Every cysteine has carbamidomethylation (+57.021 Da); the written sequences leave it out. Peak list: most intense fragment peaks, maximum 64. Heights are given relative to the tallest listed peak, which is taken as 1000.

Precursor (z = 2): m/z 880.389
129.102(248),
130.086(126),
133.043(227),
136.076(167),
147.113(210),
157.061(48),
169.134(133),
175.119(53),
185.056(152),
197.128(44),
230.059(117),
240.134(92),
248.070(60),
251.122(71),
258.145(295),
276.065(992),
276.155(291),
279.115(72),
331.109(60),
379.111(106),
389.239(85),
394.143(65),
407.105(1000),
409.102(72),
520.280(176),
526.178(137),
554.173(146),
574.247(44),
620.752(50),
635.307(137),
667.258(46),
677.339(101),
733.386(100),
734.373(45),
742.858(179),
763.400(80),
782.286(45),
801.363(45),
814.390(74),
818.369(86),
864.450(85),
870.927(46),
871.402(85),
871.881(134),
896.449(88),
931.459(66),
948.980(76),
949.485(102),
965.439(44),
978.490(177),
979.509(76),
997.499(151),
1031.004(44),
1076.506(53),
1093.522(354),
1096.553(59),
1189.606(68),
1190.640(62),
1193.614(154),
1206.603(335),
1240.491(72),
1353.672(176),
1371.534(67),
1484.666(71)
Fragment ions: 147.113 [y1+], 276.155 [y2+], 389.239 [y3+], 520.280 [y4+], 635.307 [y5+], 763.400 [y6+], 864.450 [y7+], 978.490 [y8+], 1093.522 [y9+], 1206.603 [y10+], 1353.672 [y11+], 677.339 [y11++], 742.858 [y12++], 276.065 [b2+], 407.105 [b3+], 554.173 [b4+], 667.258 [b5+], 782.286 [b6+], 1240.491 [b10+], 620.752 [b10++], 1371.534 [b11+], 129.102 [y1-H2O+], 130.086 [y1-NH3+], 258.145 [y2-H2O+], 133.043 [a1+], 248.070 [a2+], 379.111 [a3+], 526.178 [a4+], 871.881 [precursor-NH3++], 251.122 [internal MF-CO], 279.115 [internal MF], 394.143 [internal DMF]
Proposed peptide: CDMFLDNTKDMIEK
Match probability: 0.99
Other candidates: none
Modified residues: only the fixed ones
Chemical formula: C73H118N18O26S3
Intensity explained: 71%
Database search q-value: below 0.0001
Protein: Glutathione transferase (NEMVEDRAFT_v1g192646, A7SR87)
Residues: 92-105
Taxon: Nematostella vectensis
Precursor neutral mass: 1758.763 Da
Residues the ladder does not order: C1-D2

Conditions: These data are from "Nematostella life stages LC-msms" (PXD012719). This sample is of Nematostella vectensis origin. The protease used was trypsin. Spectra were recorded on Q Exactive using HCD fragmentation.